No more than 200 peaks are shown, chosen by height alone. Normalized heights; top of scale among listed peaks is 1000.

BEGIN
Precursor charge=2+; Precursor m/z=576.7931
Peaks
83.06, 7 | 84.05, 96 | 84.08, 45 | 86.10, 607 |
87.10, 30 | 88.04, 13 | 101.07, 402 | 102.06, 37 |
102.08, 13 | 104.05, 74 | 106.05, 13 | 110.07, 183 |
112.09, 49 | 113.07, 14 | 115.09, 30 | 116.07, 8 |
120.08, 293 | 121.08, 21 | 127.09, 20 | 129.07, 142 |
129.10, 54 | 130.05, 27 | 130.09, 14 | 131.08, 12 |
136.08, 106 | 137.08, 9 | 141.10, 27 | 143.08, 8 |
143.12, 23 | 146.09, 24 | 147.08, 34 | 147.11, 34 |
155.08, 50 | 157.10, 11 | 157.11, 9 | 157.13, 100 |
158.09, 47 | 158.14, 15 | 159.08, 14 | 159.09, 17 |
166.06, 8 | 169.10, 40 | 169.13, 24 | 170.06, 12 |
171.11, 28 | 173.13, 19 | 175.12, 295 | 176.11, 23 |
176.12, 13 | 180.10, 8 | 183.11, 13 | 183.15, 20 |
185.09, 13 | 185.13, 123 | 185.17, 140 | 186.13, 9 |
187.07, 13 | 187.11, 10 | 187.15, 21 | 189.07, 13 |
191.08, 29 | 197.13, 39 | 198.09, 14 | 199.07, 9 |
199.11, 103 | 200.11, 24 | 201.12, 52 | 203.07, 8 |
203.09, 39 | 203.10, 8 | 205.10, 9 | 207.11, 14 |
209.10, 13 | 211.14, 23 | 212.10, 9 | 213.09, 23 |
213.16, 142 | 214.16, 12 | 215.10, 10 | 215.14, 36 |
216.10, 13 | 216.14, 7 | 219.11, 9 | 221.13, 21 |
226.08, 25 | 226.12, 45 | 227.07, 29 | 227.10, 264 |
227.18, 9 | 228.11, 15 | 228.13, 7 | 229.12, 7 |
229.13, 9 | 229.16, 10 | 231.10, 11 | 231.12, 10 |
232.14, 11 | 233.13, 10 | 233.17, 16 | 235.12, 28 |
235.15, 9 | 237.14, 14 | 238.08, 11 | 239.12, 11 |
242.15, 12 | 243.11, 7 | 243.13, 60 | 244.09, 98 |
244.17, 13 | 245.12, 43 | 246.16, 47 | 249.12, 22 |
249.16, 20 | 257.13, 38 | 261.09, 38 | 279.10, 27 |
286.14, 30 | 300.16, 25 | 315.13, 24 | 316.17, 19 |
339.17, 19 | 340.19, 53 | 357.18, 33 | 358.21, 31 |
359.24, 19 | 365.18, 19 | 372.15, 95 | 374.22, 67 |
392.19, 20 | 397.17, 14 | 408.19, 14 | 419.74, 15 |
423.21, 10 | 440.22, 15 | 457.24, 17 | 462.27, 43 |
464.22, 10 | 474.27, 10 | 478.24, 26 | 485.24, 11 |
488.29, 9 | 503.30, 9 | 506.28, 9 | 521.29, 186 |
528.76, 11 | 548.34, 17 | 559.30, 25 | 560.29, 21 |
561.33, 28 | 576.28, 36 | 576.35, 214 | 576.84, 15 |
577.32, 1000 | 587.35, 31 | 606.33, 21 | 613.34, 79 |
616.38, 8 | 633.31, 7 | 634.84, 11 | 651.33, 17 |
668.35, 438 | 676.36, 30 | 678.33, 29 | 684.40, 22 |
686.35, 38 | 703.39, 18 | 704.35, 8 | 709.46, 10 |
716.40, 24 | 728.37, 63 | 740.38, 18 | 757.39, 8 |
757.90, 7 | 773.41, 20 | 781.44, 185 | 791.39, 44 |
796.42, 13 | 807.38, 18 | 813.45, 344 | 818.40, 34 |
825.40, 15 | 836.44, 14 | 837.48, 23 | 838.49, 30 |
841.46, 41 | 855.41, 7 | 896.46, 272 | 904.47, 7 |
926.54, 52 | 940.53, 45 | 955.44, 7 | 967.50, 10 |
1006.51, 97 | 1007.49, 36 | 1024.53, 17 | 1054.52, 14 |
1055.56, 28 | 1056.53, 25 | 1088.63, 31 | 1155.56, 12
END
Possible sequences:
1) GAQDIFFQAR (99%)
Chemical formula: C52H77N15O15; Calculated monoisotopic mass: 1151.5724 Da; Explained intensity: 39%; Protein match: DUF349 domain-containing protein (SRIMR7_34255, A0ABY3ZBG8); Taxon: Streptomyces rimosus; Observed mass: 1151.572 Da
What each peak is:
mz,ion
84.05,imm. Q-NH3
86.10,imm. L/I
87.10,imm. L/I iso1
88.04,imm. D
101.07,a2
102.08,a2 iso1
112.09,imm. R-NH3
120.08,imm. F
121.08,imm. F iso1
129.07,b2
157.11,y1-H2O
158.09,y1-NH3
175.12,y1
176.12,y1 iso1
200.11,internal-AQ
201.12,internal-DI-CO
216.10,internal-QD-CO
229.12,internal-DI
229.13,a3
239.12,b3-H2O
244.09,internal-QD
246.16,y2
257.13,b3
315.13,internal-AQD
372.15,b4
374.22,y3
423.21,internal-FFQ
440.22,y7-NH3²⁺
457.24,a5
485.24,b5
521.29,y4
651.33,y5-NH3
668.35,y5
781.44,y6
896.46,y7
1006.51,y8-H2O
1007.49,y8-NH3
1024.53,y8

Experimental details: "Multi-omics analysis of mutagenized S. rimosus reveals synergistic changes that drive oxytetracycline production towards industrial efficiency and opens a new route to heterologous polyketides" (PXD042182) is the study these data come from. Organism: Streptomyces rimosus subsp. rimosus. Conditions of this sample: material: cells. Protease: trypsin. Run on Q Exactive HF. Fragment peaks have been charge-reduced to 1+ wherever their charge could be determined.